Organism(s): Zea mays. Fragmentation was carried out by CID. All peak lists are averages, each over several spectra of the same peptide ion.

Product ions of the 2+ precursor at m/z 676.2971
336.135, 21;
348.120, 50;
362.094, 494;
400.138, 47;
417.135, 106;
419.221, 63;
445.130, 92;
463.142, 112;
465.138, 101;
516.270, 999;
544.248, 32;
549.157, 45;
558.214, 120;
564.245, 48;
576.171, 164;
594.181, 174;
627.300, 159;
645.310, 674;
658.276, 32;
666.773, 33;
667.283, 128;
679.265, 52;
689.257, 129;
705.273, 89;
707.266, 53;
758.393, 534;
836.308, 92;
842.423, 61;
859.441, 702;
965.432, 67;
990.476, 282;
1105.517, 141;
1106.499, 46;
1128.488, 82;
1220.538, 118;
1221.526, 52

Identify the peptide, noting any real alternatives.
MDDMTIEPGNTK
Reliability: 99%

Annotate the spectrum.
348.120 → int(DMT)
362.094 → b3
419.221 → y4
463.142 → int(DDMT)
516.270 → y5
544.248 → y10-H2O++
576.171 → b5-H2O
594.181 → b5
627.300 → y6-H2O
645.310 → y6
667.283 → prec-H2O++
679.265 → a6
689.257 → b6-H2O
707.266 → b6
758.393 → y7
836.308 → b7
842.423 → y8-NH3
859.441 → y8
990.476 → y9
1105.517 → y10
1220.538 → y11
1221.526 → y11 isotope

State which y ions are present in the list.
y4, y5, y6, y7, y8, y9, y10 and y11.

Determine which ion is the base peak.
mz=516.270; ion=y5; description=the last 5 residues (PGNTK), charge 1+

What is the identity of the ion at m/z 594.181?
It is b5 at m/z 594.181: the first 5 residues (MDDMT), charge 1+.